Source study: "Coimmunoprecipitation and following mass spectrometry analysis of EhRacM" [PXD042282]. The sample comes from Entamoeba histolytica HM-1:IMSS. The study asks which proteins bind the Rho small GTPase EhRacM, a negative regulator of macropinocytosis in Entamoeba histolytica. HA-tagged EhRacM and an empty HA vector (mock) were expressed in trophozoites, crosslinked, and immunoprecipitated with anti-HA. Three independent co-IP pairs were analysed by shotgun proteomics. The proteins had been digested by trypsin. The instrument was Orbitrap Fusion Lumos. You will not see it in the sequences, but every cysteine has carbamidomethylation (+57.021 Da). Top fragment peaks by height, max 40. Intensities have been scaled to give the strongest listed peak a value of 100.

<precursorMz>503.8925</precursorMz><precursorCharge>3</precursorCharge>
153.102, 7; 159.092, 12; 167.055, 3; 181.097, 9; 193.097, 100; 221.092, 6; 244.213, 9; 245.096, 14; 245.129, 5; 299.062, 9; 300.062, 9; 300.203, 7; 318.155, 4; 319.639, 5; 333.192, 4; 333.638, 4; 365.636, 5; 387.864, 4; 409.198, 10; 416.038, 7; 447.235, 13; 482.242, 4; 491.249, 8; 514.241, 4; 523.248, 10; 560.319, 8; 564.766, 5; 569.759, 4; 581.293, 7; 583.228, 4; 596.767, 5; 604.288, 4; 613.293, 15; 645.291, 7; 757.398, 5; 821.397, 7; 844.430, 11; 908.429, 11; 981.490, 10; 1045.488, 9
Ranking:
#1 GYPM[Oxidation]HSGGM[Oxidation]LGGWK: 99%
Formula: C66H96N18O19S2
Calculated mass: 1508.6541 Da
Error: +1.1 ppm
Explained intensity: 70%
Bond coverage: 8 of 13
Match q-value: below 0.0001
Species: Entamoeba histolytica
Residues the ladder does not order: G1-Y2, G7-M9, W13-K14
Labelled peaks: a(2) (193.097), y(12)-CH4SO++ (613.293), internal PM[Oxidation] (245.096), y(4) (447.235), Imm-W (159.092), y(9) (908.429), y(9)-CH4SO (844.430), y(10)++ (523.248), y(10)-CH4SO (981.490), y(10) (1045.488), y(5) (560.319), y(10)-CH4SO++ (491.249), y(12)++ (645.291), y(8) (821.397), b(2) (221.092), y(8)-CH4SO (757.398), y(11)++ (596.767), y(11)-CH4SO++ (564.766), y(2) (333.192), internal PM[Oxidation]HSGG (583.228), y(10)-H2O++ (514.241)